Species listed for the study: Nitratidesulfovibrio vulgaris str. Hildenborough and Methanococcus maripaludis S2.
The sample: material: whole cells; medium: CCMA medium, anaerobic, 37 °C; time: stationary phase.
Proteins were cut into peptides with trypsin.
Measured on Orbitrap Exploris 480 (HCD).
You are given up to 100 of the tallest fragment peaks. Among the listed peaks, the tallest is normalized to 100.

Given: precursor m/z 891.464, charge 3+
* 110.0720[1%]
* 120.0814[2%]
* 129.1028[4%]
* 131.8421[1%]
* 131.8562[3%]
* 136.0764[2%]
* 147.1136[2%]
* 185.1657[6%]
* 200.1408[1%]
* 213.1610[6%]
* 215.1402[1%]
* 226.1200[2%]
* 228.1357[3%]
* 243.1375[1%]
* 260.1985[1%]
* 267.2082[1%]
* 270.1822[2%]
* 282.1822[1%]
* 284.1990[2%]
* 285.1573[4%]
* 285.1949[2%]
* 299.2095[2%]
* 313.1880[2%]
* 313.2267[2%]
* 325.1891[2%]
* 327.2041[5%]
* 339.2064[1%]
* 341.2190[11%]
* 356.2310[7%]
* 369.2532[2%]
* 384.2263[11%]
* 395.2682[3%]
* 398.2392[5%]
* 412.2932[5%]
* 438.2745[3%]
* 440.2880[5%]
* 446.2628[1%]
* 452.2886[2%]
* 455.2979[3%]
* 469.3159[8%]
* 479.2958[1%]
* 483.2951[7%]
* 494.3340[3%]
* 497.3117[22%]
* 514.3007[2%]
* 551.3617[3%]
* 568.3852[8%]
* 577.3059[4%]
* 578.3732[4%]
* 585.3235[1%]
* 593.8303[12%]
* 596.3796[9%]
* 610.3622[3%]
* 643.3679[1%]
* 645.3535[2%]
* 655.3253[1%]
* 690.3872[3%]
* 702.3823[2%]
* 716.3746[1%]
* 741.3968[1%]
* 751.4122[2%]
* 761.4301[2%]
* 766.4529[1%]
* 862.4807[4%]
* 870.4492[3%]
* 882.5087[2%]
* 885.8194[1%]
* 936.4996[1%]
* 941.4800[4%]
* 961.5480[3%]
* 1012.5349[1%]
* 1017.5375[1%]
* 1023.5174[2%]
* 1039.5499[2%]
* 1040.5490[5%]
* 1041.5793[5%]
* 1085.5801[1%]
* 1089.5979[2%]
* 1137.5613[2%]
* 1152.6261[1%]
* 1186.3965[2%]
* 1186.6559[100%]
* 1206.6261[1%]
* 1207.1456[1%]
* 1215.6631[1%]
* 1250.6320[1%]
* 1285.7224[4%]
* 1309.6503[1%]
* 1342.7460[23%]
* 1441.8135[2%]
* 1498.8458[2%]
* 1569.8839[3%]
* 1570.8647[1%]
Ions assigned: 120.0814 = Imm-F, 136.0764 = Imm-Y, 514.3007 = y4, 655.3253 = b11^2, 702.3823 = y6, 1017.5375 = b9, 1023.5174 = y9, 1137.5613 = y10, 1250.6320 = y11, 1309.6503 = b11
Top hit: FANISKENIYEILNSSFSTPEIR
Confidence: probable
Modifications: none
Chemical formula: C120H186N30O39
Share of listed intensity explained: 4%
Likely interfering peptide: IVAGVGVPQVTAIMEAVK [z=2] - 147.1136 = y1, 213.1610 = b2, 284.1990 = b3, 341.2190 = b4, 440.2880 = b5, 446.2628 = y4, 497.3117 = b6, 577.3059 = y5, 596.3796 = b7, 690.3872 = y6, 761.4301 = y7, 862.4807 = y8, 961.5480 = y9, 1089.5979 = y10, 1186.6559 = y11, 1285.7224 = y12, 1342.7460 = y13, 1441.8135 = y14, 1498.8458 = y15, 1569.8839 = y16